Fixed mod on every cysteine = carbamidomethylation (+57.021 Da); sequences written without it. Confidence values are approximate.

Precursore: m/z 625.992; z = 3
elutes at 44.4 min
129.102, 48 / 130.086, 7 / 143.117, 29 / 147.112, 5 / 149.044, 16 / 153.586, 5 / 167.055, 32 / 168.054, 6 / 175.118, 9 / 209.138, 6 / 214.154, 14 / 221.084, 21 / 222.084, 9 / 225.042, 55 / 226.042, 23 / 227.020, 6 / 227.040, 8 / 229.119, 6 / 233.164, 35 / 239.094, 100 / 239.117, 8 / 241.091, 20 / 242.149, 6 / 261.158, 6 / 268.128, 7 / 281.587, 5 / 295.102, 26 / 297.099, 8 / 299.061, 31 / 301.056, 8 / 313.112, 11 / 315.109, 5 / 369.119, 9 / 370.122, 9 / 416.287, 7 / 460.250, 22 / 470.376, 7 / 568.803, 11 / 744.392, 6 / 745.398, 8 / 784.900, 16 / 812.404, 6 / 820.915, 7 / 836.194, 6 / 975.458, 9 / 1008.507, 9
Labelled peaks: 175.118 [y1] | 460.250 [y4] | 812.404 [y7] | 975.458 [y8] | 744.392 [y13++] | 261.158 [b2] | 233.164 [a2]
Sequence: FIQGVIDKYNHTPTSR
Reliability: 90%
Formula: C84H130N24O25 | Intensity explained: 13% | Backbone bonds with an ion: 6 of 15 | Precursor neutral mass: 1874.954 Da | Order taken from the database: F1-I2, G4-K8, N10-T12, P13-S15

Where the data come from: Sample organism: Nitrospira moscoviensis. Sample details: run type: fraction series; strain: M-1; genome: NZ_CP011801.1; material: cells; medium: NOB mineral salts medium with nitrite; setting: membrane bioreactor, steady state; extract: soluble protein fraction, high pH reversed-phase fractionated; fraction: high pH fraction 6. The digestion used trypsin. Data were collected on Q Exactive.